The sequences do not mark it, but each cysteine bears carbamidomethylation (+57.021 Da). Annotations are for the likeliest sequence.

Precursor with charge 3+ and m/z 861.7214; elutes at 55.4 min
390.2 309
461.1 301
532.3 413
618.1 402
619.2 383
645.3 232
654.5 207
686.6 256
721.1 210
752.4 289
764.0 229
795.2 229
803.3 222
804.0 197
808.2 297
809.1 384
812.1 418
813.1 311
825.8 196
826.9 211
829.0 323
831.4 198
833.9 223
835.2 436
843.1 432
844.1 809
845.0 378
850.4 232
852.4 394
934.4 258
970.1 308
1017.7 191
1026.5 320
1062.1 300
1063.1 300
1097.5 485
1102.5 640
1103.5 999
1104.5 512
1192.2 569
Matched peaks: 390.2 y4; 461.1 y5; 532.3 y6; 645.3 y7; 752.4 y20 3+; 795.2 y21 3+; 812.1 y15 2+; 829.0 y22 3+; 831.4 y9; 934.4 b15 2+ or y17 2+; 970.1 b16 2+; 1017.7 b17-H2O 2+; 1026.5 b17 2+; 1062.1 b18 2+; 1097.5 b19 2+; 1192.2 y21 2+
Match: VTEEEEDEEYLKEEDALAAGGTR
Posterior probability: 90%
PTMs: none
Formula: C107H167N27O47
Calculated monoisotopic mass: 2582.1508 Da
Mass error: -3.2 ppm
Backbone bonds with an ion: 9 of 22
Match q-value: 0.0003
Order not fixed by the main ion series: E4-E8, E9-E14, D15-A16, G20-R23

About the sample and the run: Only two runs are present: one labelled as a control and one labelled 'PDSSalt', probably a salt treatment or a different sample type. The protease here was trypsin. Precursors were fragmented using CID. Expect fragment mass errors of up to 0.5 m/z.